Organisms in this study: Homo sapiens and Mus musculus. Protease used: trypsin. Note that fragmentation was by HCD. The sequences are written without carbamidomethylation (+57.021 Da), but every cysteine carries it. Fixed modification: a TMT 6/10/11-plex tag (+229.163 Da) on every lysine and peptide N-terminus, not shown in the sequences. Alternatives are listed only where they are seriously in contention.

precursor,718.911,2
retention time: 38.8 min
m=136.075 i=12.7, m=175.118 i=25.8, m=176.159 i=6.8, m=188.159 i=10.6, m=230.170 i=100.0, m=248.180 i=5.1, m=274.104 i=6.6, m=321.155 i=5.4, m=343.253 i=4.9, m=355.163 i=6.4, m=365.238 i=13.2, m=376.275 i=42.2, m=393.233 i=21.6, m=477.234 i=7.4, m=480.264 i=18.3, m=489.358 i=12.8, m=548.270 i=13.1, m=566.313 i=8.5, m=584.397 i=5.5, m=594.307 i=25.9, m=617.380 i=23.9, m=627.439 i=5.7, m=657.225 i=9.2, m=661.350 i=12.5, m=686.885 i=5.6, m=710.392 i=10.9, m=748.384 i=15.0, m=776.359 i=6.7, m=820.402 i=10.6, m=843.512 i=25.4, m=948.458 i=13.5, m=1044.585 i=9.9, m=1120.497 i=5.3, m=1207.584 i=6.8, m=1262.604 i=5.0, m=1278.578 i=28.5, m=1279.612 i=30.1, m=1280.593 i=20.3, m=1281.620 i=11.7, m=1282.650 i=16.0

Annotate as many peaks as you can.
230.170  intact tag
376.275  y1
594.307  b3
843.512  y5
393.233  b1
480.264  b2
948.458  b6
365.238  a1
489.358  y2
136.075  imm Y
710.392  precursor-NH3++
820.402  b5
1044.585  y7
566.313  a3
355.163  internal PEQ

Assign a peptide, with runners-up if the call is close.
YSNPEQIK
Confidence: 99%
Also possible: none in contention